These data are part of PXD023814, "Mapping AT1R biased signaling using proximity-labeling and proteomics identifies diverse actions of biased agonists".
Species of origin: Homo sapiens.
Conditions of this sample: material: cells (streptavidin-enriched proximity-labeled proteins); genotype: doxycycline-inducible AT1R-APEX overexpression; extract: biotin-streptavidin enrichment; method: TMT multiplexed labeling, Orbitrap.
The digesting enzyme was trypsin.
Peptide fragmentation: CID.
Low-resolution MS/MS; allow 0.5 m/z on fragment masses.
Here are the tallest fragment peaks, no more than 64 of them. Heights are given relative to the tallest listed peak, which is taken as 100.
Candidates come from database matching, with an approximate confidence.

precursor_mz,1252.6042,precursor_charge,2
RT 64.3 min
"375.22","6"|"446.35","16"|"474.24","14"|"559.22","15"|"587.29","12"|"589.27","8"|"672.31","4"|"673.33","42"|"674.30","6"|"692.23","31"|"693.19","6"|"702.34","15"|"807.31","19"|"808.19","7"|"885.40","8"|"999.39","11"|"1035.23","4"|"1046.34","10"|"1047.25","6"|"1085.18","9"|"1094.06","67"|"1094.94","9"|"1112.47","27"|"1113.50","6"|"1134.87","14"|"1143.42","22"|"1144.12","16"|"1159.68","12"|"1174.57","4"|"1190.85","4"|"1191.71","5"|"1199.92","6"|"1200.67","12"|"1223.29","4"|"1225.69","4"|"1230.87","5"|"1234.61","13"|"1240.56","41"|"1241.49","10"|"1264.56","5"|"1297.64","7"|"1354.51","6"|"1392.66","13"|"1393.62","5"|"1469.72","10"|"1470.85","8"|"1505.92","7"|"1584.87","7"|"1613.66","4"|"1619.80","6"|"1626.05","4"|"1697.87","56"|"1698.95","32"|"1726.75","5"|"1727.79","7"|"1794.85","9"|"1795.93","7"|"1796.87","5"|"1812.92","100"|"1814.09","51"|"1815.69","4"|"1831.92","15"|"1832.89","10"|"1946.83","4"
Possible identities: {"(+229.16)-TDLNPDNLQGGDDLDPNYVLS": "99%"}
Mods: a TMT 6/10/11-plex tag on the N-terminus; Monoisotopic mass: 2503.1917 Da; Mass error: +0.8 ppm; Intensity explained: 64%; Bond coverage: 13 of 20; Organism: Homo sapiens; Precursor neutral mass: 2503.194 Da; Termini: one end was not made by the enzyme; Residues whose order the peaks leave open: T1-D2, P5-D6, P16-S21
Ions assigned: y6 at 692.23; y7 at 807.31; y9 at 1035.23; y12 at 1264.56; y13 at 1392.66; y15 at 1619.80; y17 at 1831.92; b2 at 446.35; b3 at 559.22; b4 at 673.33; b6 at 885.40; b7 at 999.39; b8 at 1112.47; b9 at 1240.56; b10 at 1297.64; b11 at 1354.51; b12 at 1469.72; b13 at 1584.87; b14 at 1697.87; b15 at 1812.92; b15-H2O at 1794.85; y6 13C at 693.19; y7 13C at 808.19; b8 13C at 1113.50; b9 13C at 1241.49; y13 13C at 1393.62; b12 13C at 1470.85; b14 13C at 1698.95; b15-H2O 13C at 1795.93; b15 13C at 1814.09; y17 13C at 1832.89